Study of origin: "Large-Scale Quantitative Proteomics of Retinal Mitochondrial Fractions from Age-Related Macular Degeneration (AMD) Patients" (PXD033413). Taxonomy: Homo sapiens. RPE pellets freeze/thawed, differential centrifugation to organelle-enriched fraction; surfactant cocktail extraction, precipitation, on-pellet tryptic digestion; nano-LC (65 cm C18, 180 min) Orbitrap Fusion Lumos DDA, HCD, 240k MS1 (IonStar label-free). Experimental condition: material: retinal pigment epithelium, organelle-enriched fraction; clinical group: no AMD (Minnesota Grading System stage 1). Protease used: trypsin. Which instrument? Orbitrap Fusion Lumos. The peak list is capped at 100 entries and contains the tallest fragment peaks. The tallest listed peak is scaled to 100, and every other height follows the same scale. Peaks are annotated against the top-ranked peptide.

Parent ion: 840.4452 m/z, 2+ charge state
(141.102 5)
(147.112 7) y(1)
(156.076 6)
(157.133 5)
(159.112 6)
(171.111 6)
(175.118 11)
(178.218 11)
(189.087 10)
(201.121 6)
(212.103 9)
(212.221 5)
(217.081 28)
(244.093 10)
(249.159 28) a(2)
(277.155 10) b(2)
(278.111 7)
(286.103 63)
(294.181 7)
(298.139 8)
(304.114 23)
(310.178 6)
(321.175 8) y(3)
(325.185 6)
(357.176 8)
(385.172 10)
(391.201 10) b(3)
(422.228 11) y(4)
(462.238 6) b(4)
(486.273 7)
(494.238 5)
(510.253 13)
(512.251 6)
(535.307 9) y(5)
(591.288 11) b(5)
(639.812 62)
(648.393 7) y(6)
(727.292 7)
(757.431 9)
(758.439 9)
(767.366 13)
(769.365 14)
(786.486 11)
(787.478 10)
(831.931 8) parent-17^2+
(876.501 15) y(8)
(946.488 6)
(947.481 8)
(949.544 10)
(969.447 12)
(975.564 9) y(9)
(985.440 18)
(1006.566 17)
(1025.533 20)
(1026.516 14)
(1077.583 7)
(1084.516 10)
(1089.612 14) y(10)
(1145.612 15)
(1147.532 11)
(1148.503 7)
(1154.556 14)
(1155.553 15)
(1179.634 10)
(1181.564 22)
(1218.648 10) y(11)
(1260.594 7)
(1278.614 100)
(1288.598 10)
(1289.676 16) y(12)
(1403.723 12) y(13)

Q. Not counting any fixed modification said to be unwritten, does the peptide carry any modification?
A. Modifications to report: none.

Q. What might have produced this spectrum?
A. LYNAENVEVILTSSK
Conf.: high, 99%
Competing matches: n/a

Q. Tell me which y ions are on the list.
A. y1, y3, y4, y5, y6, y8, y9, y10, y11, y12 and y13.